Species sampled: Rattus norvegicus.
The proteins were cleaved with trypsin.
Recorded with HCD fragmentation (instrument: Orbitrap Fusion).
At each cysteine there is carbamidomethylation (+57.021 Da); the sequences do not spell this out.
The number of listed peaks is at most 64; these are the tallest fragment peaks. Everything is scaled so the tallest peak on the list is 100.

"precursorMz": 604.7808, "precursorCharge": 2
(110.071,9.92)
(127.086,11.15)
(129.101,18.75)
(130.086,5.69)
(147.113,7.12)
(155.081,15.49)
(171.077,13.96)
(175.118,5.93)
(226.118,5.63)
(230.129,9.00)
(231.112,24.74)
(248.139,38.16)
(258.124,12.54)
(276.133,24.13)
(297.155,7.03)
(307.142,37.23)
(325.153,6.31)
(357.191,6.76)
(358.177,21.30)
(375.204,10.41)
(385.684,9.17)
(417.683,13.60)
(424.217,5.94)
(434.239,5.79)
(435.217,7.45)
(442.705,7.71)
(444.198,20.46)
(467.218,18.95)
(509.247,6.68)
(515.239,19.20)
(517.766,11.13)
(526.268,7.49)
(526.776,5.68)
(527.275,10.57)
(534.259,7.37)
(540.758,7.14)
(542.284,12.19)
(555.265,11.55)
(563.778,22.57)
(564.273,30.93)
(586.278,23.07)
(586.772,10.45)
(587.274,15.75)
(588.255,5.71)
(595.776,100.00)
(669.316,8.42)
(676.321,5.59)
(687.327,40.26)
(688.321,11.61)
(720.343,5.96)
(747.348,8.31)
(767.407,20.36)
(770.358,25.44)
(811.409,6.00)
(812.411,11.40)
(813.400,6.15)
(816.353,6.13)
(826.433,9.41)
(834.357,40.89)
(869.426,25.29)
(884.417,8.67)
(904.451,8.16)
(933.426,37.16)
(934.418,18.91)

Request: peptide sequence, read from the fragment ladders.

Charge 2+ and m/z 604.7808 put the neutral mass of the precursor at 1207.547 Da.

We read the y series from the C-terminus, starting from water plus a proton (19.018):
y1 147.113: +128.095 = K
y2 307.142: +160.029 = C(+57.02)
y3 444.198: +137.056 = H
y4 515.239: +71.041 = A
y5 586.278: +71.039 = A
y6 687.327: +101.049 = T
y7 834.357: +147.030 = M(+15.99)
y8 933.426: +99.069 = V
Spacing between the final y ion and MH+: 275.13 = a gap that may be F + Q, or K + M(+15.99) (this step gives no order)

b series, reading in from the N-terminus, initial value a proton (1.007):
b2 276.133: +275.126 = a gap that may be F + Q, or K + M(+15.99) (this step gives no order)
b3 375.204: +99.071 = V

Together the steps give {275.126}VM[+15.9949]TAAHCK, with each open stretch written as its mass.

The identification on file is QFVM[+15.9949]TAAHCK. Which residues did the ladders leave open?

275.126 = QF (calculated 275.127)
Calculated mass 1207.548 Da; observed 1207.547 Da.

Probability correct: 0.99
Peak annotations:
ion	m/z
precursor-H2O++	595.776
y7	834.357
y6	687.327
a2	248.139
y2	307.142
y8	933.426
y7-CH4SO	770.358
y8-CH4SO	869.426
b2	276.133
y5	586.278
b3-NH3	358.177
y3	444.198
y4	515.239
y8++	467.218
y1-H2O	129.101
y7++	417.683
b2-H2O	258.124
b3	375.204
immonium H	110.071
y7-CH4SO++	385.684
b8-H2O	884.417
y6-H2O	669.316
b7-H2O	747.348
b8-H2O++	442.705
y8-CH4SO++	435.217
y9++	540.758
y1	147.113
b3-H2O	357.191
y7-H2O	816.353
y1-NH3	130.086
b6-H2O	676.321